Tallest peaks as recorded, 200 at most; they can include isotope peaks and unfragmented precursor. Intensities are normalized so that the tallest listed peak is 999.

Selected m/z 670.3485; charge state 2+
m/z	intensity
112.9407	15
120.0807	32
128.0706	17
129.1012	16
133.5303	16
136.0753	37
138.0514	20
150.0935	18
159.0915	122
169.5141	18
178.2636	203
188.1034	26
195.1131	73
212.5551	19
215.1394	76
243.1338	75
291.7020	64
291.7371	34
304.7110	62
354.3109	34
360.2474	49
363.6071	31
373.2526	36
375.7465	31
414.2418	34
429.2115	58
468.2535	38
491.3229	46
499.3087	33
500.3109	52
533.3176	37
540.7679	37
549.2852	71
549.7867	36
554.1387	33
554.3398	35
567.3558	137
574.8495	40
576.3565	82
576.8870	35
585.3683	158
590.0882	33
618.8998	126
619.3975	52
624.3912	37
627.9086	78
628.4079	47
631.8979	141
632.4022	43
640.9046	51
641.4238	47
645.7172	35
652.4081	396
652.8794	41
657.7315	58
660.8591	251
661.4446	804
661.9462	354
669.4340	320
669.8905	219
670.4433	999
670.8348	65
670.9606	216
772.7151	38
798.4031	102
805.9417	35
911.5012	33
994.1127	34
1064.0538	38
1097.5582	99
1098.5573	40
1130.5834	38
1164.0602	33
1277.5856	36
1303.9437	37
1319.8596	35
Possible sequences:
1) LEWLDKSKSSF	90%
Elemental formula: C62H94N14O19
Calculated monoisotopic mass: 1338.6820 Da
Intensity explained: 12%
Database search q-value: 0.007
Protein: Vacuolar protein-sorting-associated protein 25 (VPS25, Q9BRG1)
Protein positions: 87-97
Protein's organism: Homo sapiens
Measured neutral mass: 1338.682 Da
Annotation:
120.0807 → imm(F)
159.0915 → imm(W)
215.1394 → a2
243.1338 → b2
429.2115 → b3
468.2535 → y4
540.7679 → y9-NH3^2
549.2852 → y9^2
549.7867 → y9^2 iso1
798.4031 → y7
911.5012 → y8
1097.5582 → y9
1098.5573 → y9 iso1

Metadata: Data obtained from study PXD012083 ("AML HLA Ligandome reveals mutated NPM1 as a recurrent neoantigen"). The material is from Homo sapiens. Recorded for this sample: clinical group: acute myeloid leukemia; extract: HLA-bound peptides (immunoprecipitation). The peptides went into the measurement without being digested by a protease. The peptide ions were fragmented by HCD.